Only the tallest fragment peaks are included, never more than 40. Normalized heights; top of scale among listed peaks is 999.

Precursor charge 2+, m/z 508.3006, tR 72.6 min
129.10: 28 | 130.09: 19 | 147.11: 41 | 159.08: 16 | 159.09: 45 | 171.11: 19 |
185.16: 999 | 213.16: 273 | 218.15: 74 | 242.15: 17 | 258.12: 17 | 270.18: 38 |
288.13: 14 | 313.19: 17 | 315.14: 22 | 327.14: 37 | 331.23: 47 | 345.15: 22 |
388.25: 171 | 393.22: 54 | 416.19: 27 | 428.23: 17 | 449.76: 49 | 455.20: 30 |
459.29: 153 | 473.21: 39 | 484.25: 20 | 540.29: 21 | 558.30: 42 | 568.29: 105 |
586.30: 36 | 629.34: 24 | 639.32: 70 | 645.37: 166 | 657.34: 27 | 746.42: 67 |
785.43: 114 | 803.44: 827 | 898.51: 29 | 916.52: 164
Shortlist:
- VLGTWAGLAK (confidence 0.99)
Mods: none; Molecular formula: C48H78N12O12; Source protein: 40S ribosomal protein S12 (A0A0F7SMC9); Taxon: Phaffia rhodozyma; Residues the ladder does not order: none
Peak assignments:
  147.11 y1
  218.15 y2
  331.23 y3
  388.25 y4
  459.29 y5
  645.37 y6
  746.42 y7
  803.44 y8
  916.52 y9
  213.16 b2
  270.18 b3
  129.10 y1-H2O
  130.09 y1-NH3
  785.43 y8-H2O
  393.22 y8-H2O++
  898.51 y9-H2O
  449.76 y9-H2O++
  185.16 a2
  159.08 internal-GT
  171.11 internal-LG
  242.15 internal-AGL
  258.12 internal-WA
  288.13 internal-TW
  313.19 internal-AGLA
  315.14 internal-WAG
  327.14 internal-GTW-H2O
  345.15 internal-GTW
  416.19 internal-GTWA
  428.23 internal-WAGL
  159.09 Imm-W

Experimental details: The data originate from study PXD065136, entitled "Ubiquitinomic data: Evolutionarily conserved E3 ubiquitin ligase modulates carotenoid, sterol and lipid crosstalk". Taxonomy: Phaffia rhodozyma. Digestion: trypsin. Peptides were fragmented with HCD and the spectra were recorded on Q Exactive HF-X.